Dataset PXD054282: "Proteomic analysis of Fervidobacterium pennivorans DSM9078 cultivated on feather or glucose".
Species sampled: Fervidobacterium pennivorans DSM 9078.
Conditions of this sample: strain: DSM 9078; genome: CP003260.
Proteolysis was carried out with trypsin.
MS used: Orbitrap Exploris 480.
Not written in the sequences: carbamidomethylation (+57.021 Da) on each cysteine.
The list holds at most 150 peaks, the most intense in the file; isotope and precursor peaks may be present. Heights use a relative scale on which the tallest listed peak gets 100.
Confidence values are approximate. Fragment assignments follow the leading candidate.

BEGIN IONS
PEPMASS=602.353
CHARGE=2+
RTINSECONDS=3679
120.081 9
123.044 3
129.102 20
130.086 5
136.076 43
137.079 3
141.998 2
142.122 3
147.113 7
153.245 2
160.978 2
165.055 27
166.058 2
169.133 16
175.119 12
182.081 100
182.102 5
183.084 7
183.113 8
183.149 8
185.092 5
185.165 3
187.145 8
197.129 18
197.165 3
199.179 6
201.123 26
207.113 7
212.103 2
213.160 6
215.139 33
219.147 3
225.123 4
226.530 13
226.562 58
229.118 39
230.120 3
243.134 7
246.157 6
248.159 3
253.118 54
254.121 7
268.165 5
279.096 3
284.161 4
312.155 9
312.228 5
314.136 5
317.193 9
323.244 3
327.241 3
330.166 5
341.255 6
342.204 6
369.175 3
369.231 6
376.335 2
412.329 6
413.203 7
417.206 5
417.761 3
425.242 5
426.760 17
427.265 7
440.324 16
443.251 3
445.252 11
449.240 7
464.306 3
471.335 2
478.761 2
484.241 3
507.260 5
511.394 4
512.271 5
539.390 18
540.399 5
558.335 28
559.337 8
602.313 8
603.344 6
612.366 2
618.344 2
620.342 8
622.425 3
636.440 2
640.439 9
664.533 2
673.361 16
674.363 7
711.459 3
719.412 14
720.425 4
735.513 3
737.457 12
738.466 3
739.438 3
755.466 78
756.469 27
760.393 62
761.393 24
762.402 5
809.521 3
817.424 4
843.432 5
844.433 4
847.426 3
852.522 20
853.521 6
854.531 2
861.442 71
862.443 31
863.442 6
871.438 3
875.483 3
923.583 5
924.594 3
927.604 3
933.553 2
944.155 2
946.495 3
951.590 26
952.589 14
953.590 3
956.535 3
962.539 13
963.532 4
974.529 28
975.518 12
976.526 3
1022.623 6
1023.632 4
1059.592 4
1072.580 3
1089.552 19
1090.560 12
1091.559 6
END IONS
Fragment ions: 136.076 (Y immonium), 137.079 (Y immonium+i), 182.081 (y1), 183.084 (y1+i), 253.118 (y2), 254.121 (y2+i), 268.165 (internal-PVA), 312.155 (internal-DPV), 312.228 (internal-VIV), 314.136 (internal-TDP), 323.244 (b3-H2O), 341.255 (b3), 369.231 (b7-H2O^2), 412.329 (a4), 413.203 (internal-VTDP), 417.761 (b8-H2O^2), 426.760 (b8^2), 427.265 (b8^2+i), 440.324 (b4), 449.240 (y4), 511.394 (a5), 539.390 (b5), 622.425 (b6-H2O), 640.439 (b6), 737.457 (b7-H2O), 738.466 (b7-H2O+i), 755.466 (b7), 756.469 (b7+i), 852.522 (b8), 853.521 (b8+i), 854.531 (b8+2i), 951.590 (b9), 952.589 (b9+i), 953.590 (b9+2i), 1022.623 (b10), 1023.632 (b10+i)
Match: KVIVVTDPVAY, probability 99%
Modifications: none | Formula: C57H94N12O16 | Theoretical neutral mass: 1202.6911 Da | Share of listed intensity explained: 37% | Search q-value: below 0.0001 | From protein: Alcohol dehydrogenase, class IV (Ferpe_1767, H9UE77) | Species: Fervidobacterium pennivorans